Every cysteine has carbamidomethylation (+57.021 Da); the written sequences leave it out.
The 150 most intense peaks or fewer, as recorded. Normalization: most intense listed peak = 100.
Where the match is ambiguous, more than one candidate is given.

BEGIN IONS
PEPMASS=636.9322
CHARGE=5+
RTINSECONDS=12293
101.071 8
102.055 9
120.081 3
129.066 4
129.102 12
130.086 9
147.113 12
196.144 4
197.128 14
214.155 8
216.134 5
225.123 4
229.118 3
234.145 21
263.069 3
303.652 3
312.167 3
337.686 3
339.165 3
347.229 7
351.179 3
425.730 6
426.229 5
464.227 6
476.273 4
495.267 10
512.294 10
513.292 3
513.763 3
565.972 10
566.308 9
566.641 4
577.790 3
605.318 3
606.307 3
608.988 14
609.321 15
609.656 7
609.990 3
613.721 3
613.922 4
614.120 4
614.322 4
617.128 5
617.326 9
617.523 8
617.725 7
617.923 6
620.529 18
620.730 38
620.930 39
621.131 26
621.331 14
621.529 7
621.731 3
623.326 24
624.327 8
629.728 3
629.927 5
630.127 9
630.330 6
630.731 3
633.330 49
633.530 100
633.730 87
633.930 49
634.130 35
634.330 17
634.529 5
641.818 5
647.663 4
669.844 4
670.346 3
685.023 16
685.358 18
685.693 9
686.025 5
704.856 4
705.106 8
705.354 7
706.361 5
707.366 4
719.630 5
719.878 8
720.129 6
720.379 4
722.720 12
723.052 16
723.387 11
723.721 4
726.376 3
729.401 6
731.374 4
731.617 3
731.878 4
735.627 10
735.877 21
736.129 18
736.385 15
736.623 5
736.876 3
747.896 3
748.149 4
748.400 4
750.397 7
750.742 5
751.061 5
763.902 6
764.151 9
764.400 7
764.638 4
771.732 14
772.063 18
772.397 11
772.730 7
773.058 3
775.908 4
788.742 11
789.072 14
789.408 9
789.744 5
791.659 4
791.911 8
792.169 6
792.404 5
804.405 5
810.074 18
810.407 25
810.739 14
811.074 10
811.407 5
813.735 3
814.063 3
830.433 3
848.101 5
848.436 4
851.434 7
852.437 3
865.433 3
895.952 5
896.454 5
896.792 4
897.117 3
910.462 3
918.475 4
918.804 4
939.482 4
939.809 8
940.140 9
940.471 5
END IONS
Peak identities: y1 +K 147.113, y2 +S 234.145, y3 +I 347.229, y4 +E 476.273, y5 +E 605.318, y14³⁺ 565.972, y15³⁺ +E 608.988, y17³⁺ +LD 685.023, y18³⁺ +I 722.720, y19³⁺ +M(ox) 771.732, y20³⁺ +D 810.074, b4 512.294, b10²⁺ 621.331, y1-H2O 129.102, y1-NH3 130.086, y2-H2O 216.134, y13-NH3²⁺ 775.908, b2-NH3 225.123, b3-NH3 339.165, b4-NH3 495.267, b5-NH3 623.326, b5-NH3²⁺ 312.167, b7-NH3 851.434, b7-H2O²⁺ 425.730, b11-H2O²⁺ 669.844, a1 101.071, a2 214.155, parent-H2O⁵⁺ 633.330, parent-NH3⁵⁺ 633.530, E immonium 102.055, b7-H2O²⁺ isotope 426.229, b4 isotope 513.292, y14³⁺ isotope 566.308, y14³⁺ 2nd isotope 566.641, y15³⁺ isotope 609.321, y15³⁺ 2nd isotope 609.656, y15³⁺ 3rd isotope 609.990, b5-NH3 isotope 624.327, parent-NH3⁵⁺ isotope 633.730, parent-NH3⁵⁺ 2nd isotope 633.930, parent-NH3⁵⁺ 3rd isotope 634.130, b11-H2O²⁺ isotope 670.346, y17³⁺ isotope 685.358, y17³⁺ 2nd isotope 685.693, y17³⁺ 3rd isotope 686.025, y18³⁺ isotope 723.052, y18³⁺ 2nd isotope 723.387, y18³⁺ 3rd isotope 723.721, y19³⁺ isotope 772.063, y19³⁺ 2nd isotope 772.397, y19³⁺ 3rd isotope 772.730, y20³⁺ isotope 810.407, y20³⁺ 2nd isotope 810.739, y20³⁺ 3rd isotope 811.074, b7-NH3 isotope 852.437
Call: QLNRQLDM(ox)ILDEQRRYVSSLTEEISK - 0.99
Elemental formula: C134H226N40O47S
Theoretical neutral mass: 3179.6245 Da
Precursor error: +0.0 ppm
Intensity explained: 56%
Residues whose order the peaks leave open: Q1-R4, Q5-L6, Q13-T21

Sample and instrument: The sample material stems from Homo sapiens. Experimental condition: method: Q Exactive, LC-MS/MS. For digestion, trypsin was used. The method of fragmentation was HCD.